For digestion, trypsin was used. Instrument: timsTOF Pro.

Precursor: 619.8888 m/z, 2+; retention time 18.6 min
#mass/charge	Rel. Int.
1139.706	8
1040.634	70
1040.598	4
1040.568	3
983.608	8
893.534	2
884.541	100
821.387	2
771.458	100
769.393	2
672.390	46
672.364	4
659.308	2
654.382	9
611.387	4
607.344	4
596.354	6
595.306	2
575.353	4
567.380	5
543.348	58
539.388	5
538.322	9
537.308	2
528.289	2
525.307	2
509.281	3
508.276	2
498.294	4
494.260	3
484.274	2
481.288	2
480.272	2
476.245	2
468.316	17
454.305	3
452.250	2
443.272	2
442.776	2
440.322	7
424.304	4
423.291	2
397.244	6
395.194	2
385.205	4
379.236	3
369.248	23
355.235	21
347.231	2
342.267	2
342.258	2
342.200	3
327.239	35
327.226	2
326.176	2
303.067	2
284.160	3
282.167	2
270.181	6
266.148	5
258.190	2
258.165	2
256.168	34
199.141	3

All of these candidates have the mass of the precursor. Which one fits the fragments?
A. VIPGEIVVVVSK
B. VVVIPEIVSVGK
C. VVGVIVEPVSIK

Candidate C. Matched b and y ions: 1 for A, 3 for B and 14 for C.

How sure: firm
Ion assignments: b2 199.14 | b3 256.17 | internal PVS-H2O 266.15 | internal GVI 270.18 | internal PVS 284.16 | a4 327.24 | internal IVE 342.20 | y3 347.23 | b4 355.24 | internal VGVI 369.25 | internal PVSI 397.24 | a5 440.32 | y8++ 442.78 | b5 468.32 | a6 539.39 | y5 543.35 | b6 567.38 | y6-H2O 654.38 | y6 672.39 | y7 771.46 | y8 884.54 | y9 983.61 | y10 1040.63 | y11 1139.71